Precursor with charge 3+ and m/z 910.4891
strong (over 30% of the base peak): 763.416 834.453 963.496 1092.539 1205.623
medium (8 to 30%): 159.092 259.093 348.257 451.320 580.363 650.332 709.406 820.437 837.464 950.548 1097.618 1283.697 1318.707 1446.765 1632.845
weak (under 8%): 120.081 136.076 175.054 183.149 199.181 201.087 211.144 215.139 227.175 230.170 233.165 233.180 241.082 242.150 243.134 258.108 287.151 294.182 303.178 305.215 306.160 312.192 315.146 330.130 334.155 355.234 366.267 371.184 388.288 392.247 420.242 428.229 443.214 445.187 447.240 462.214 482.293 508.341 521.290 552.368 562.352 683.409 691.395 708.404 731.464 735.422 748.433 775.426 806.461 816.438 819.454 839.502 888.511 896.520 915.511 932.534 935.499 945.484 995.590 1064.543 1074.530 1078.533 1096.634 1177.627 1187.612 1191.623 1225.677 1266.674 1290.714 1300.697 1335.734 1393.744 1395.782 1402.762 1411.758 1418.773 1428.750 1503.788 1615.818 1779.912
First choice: (+304.21)-DTELAEELLQWFLQEEK(+304.21) (prob. 99%)
Precursor error: -0.1 ppm
Explained intensity: 89%
From protein: Clathrin heavy chain 1 (Cltc, P11442)
Protein positions: 1546-1562
Species: Rattus norvegicus
Marked peaks:
451.32 y1
580.36 y2
709.41 y3
837.46 y4
950.55 y5
1097.62 y6
1283.70 y7
1411.76 y8
420.24 b1
521.29 b2
650.33 b3
763.42 b4
834.45 b5
963.50 b6
1092.54 b7
1205.62 b8
1318.71 b9
1446.77 b10
1632.85 b11
1779.91 b12
562.35 y2-H2O
691.40 y3-H2O
819.45 y4-H2O
820.44 y4-NH3
932.53 y5-H2O
1266.67 y7-NH3
1393.74 y8-H2O
816.44 b5-H2O
945.48 b6-H2O
1074.53 b7-H2O
1187.61 b8-H2O
1300.70 b9-H2O
1428.75 b10-H2O
1615.82 b11-NH3
392.25 a1
735.42 a4
806.46 a5
935.50 a6
1064.54 a7
1177.63 a8
1290.71 a9
1418.77 a10
199.18 LL-CO internal
201.09 AE internal
215.14 EL-CO internal
227.18 LL internal
241.08 EE-H2O internal
242.15 LQ internal
243.13 EL internal
258.11 QE internal
259.09 EE internal
287.15 QW-CO internal
306.16 WF-CO internal
315.15 QW internal
330.13 AEE internal
334.16 WF internal
355.23 LLQ internal
428.23 LQW internal
443.21 ELAE internal
447.24 WFL internal
462.21 QWF internal
120.08 imm(F)
159.09 imm(W)
305.22 intact tag

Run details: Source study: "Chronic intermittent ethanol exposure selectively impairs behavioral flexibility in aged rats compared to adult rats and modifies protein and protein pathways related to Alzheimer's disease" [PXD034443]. Species sampled: Rattus norvegicus. Sample conditions: material: hippocampus; time: aged (70 weeks old at start); tmt mix: ethanol gavage and water gavage rats; fraction: 3. Digestion: trypsin. The instrument in this experiment was Q Exactive HF.